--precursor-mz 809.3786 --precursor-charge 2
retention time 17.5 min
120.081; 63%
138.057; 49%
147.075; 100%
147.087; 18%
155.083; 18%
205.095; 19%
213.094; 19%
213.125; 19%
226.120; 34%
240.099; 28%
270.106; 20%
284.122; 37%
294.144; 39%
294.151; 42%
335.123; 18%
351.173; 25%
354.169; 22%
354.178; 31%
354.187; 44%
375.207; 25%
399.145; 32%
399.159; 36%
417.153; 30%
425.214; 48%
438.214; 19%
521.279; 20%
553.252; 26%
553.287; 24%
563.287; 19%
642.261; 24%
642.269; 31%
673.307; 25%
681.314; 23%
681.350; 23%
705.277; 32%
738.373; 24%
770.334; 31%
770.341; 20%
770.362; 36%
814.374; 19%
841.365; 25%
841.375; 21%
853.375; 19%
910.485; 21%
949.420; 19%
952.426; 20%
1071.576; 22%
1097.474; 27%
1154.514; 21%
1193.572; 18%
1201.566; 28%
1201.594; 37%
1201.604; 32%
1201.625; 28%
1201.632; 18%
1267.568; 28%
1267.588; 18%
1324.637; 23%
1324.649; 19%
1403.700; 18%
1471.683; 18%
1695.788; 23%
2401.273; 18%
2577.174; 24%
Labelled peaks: 147.075 y(1) | 294.144 y(2) | 351.173 y(3) | 521.279 y(5) | 1201.594 y(12) | 642.269 b(7) | 770.334 b(8) | 841.365 b(9) | 1097.474 b(11) | 1154.514 b(12) | 1267.588 b(13) | 1324.637 b(14) | 1471.683 b(15) | 284.122 b(3)-H2O | 399.145 b(4)-H2O | 226.120 int. PGA | 270.106 int. DPG | 354.178 int. PGAQ | 425.214 int. PGAQA | 120.081 imm. F
Proposed peptide: ETADPGAQAQQGLGFQ
Estimated probability: 99%
Mods: none | Molecular formula: C68H104N20O26 | Calculated monoisotopic mass: 1616.7431 Da | Precursor mass error: -0.3 ppm | Cleavages seen: 9 of 15 | Protein: Lymphotoxin-beta (LTB, Q06643) | Residues: 57-72 | Residues whose order the peaks leave open: E1-D4, P5-A7

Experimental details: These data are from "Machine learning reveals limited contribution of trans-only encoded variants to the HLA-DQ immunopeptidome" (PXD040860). Source organism: Homo sapiens. Conditions of this sample: run type: fraction series; strain: IHW09090; material: HLA-homozygous B lymphoblastoid cells; medium: RPMI with 15% fetal bovine serum and sodium pyruvate; extract: HLA-DQ-bound peptides (SPVL3 antibody affinity eluate); fraction: RP-HPLC fraction 19. A protease was not used on the sample before the peptides were measured. Analysis was carried out on TripleTOF 5600.